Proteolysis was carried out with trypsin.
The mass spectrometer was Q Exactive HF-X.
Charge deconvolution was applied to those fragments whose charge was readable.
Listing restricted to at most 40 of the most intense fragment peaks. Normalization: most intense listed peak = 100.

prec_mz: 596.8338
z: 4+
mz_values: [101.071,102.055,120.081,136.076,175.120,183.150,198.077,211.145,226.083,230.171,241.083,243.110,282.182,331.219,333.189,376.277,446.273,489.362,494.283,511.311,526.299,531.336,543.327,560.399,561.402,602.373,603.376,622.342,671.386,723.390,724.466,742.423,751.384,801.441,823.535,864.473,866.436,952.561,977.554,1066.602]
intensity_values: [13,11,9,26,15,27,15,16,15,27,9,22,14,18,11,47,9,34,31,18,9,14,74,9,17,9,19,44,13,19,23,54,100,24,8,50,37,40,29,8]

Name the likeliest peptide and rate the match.
#1 (+229.16)-TYQELLVNQNPIAQPLASR: 99%

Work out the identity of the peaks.
Q immonium = 101.071 | E immonium = 102.055 | Y immonium = 136.076 | y1 = 175.120 | int PI-CO = 183.150 | int PI = 211.145 | whole tag = 230.171 | int NQ = 243.110 | int PIA = 282.182 | b1 = 331.219 | y3 = 333.189 | y4 = 446.273 | b2 = 494.283 | y5-NH3 = 526.299 | y5 = 543.327 | b3 = 622.342 | y6 = 671.386 | a4 = 723.390 | y7 = 742.423 | b4 = 751.384 | b5 = 864.473 | y9 = 952.561 | b6 = 977.554 | y10 = 1066.602

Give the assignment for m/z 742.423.
What appears at m/z 742.423 is y7, namely the last 7 residues (AQPLASR), charge 1+.